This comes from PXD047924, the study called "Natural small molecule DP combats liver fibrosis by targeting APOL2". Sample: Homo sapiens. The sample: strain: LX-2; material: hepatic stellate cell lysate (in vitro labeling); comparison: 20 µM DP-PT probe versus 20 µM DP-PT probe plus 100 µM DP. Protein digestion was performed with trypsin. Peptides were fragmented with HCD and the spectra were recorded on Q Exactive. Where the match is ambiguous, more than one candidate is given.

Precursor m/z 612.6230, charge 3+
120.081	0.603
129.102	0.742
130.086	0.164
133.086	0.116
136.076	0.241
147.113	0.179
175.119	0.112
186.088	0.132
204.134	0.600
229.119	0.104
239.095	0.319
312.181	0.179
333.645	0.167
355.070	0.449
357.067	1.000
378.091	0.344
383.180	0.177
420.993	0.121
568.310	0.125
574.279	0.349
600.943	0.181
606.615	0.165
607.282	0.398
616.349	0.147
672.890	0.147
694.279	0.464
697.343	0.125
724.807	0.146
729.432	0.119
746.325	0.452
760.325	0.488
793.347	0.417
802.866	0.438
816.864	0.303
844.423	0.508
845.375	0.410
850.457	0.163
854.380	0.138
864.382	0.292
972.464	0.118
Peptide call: DSGRDYVAQFEASALGK with a sodium ion in place of a proton (+21.982 Da); the site is not settled
Confidence: 90%
Source protein: Apolipoprotein A-I (APOA1, P15497)
Residues: 47-63
Taxon: Bos taurus
Peak annotations: 147.113 -> y1 +K; 204.134 -> y2 +G; 697.343 -> y7; 844.423 -> y8 +F; 972.464 -> y9 +Q; 574.279 -> y16+++; 694.279 -> b6; 793.347 -> b7 +V; 864.382 -> b8 +A; 724.807 -> b13++; 760.325 -> b14++ +A; 816.864 -> b15++ +L; 845.375 -> b16++ +G; 129.102 -> y1-H2O; 130.086 -> y1-NH3; 606.615 -> parent-H2O+++; 120.081 -> immonium F; 136.076 -> immonium Y